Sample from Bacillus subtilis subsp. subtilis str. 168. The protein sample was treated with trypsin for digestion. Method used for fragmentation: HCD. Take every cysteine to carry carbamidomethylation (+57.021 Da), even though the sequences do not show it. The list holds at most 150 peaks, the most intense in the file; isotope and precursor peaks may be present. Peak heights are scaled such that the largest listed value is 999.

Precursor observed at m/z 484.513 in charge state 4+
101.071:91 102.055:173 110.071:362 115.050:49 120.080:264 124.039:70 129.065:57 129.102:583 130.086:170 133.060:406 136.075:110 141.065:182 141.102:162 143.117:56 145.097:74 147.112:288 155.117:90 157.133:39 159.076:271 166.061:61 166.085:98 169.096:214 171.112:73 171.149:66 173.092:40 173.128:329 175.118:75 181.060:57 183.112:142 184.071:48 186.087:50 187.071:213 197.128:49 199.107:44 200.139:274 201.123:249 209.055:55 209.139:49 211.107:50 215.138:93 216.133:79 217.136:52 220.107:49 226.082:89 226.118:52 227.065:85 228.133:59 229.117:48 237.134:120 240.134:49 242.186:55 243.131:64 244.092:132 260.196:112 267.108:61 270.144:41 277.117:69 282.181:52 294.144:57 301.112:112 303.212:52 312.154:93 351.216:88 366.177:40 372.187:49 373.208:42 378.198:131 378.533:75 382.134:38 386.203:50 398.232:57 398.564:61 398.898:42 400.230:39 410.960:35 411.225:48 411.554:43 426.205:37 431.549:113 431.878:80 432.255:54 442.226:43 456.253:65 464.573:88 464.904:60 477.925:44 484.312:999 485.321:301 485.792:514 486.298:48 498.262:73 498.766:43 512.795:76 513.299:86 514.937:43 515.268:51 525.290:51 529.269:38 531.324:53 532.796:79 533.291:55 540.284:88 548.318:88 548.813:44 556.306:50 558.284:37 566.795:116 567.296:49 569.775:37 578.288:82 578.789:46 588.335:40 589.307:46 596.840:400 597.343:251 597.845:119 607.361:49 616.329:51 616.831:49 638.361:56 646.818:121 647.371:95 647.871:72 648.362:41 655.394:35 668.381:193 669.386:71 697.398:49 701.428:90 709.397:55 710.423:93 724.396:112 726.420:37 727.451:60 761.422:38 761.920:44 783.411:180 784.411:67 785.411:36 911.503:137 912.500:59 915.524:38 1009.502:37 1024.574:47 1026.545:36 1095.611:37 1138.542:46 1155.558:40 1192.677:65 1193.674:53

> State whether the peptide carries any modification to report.
Negative.

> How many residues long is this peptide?
Residue count: 17.

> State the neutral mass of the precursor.
That works out to 1934.023 Da: (m/z − 1.00728) × 4.

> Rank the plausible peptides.
#1 GENIEVTPALKDHVERK (confident)

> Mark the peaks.
147.112 = y(1)+, 303.212 = y(2)+, 432.255 = y(3)+, 531.324 = y(4)+, 668.381 = y(5)+, 783.411 = y(6)+, 911.503 = y(7)+, 456.253 = y(7)++, 1024.574 = y(8)+, 512.795 = y(8)++, 1095.611 = y(9)+, 548.318 = y(9)++, 1192.677 = y(10)+, 596.840 = y(10)++, 398.232 = y(10)+++, 647.371 = y(11)++, 761.422 = y(13)++, 187.071 = b(2)+, 301.112 = b(3)+, 129.102 = y(1)-H2O+, 130.086 = y(1)-NH3+, 588.335 = y(10)-NH3++, 638.361 = y(11)-H2O++, 159.076 = a(2)+, 270.144 = int. TPA, 282.181 = int. PAL, 366.177 = int. HVE, 102.055 = Imm-E, 110.071 = Imm-H, 398.564 = y(10)+++ 13C, 398.898 = y(10)+++ 13C2, 513.299 = y(8)++ 13C, 597.343 = y(10)++ 13C, 597.845 = y(10)++ 13C2, 647.871 = y(11)++ 13C, 669.386 = y(5)+ 13C, 761.920 = y(13)++ 13C, 784.411 = y(6)+ 13C, 785.411 = y(6)+ 13C2, 912.500 = y(7)+ 13C, 1193.674 = y(10)+ 13C

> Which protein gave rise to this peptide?
Ribosome hibernation promotion factor (yvyD, P28368), residues 7 to 23.